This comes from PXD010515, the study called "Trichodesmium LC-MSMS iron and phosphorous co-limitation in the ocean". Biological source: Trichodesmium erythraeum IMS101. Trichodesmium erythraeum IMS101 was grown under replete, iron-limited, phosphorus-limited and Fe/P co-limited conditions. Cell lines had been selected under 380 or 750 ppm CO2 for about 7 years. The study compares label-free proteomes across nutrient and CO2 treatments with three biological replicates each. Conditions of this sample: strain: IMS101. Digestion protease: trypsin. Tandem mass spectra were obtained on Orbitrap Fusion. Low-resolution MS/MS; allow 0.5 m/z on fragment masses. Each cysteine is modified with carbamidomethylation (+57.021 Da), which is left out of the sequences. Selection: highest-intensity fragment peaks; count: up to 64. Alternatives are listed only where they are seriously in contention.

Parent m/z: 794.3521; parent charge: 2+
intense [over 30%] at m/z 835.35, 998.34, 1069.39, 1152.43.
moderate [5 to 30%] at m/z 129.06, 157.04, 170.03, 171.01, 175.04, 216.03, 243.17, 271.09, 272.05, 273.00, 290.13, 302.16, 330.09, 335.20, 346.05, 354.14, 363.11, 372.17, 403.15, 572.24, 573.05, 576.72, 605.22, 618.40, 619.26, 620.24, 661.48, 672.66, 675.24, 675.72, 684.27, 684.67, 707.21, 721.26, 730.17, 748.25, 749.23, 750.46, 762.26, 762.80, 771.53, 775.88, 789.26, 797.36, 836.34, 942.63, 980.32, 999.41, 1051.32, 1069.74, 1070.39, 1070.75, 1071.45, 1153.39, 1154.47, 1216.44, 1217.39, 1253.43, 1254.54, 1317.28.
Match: GVNTM(ox)AYSESEIDR
Confidence: high
Alternatives: none
Modified residues: oxidation on M5 | Chemical formula: C64H102N18O27S | Share of listed intensity explained: 56% | Cleavages seen: 11 of 13 | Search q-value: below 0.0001 | Species: Trichodesmium erythraeum | Neutral mass: 1586.690 Da
Matched peaks: 129.06 = a2, 157.04 = b2, 175.04 = y1, 243.17 = a3, 271.09 = b3, 290.13 = y2, 354.14 = b4-H2O, 372.17 = b4, 403.15 = y3, 572.24 = b6-H2O, 619.26 = y5, 620.24 = y5 M+1, 730.17 = y6-H2O, 748.25 = y6, 835.35 = y7, 836.34 = y7 M+1, 980.32 = y8-H2O, 998.34 = y8, 999.41 = y8 M+1, 1051.32 = y9-H2O, 1069.39 = y9, 1216.44 = y10, 1217.39 = y10 M+1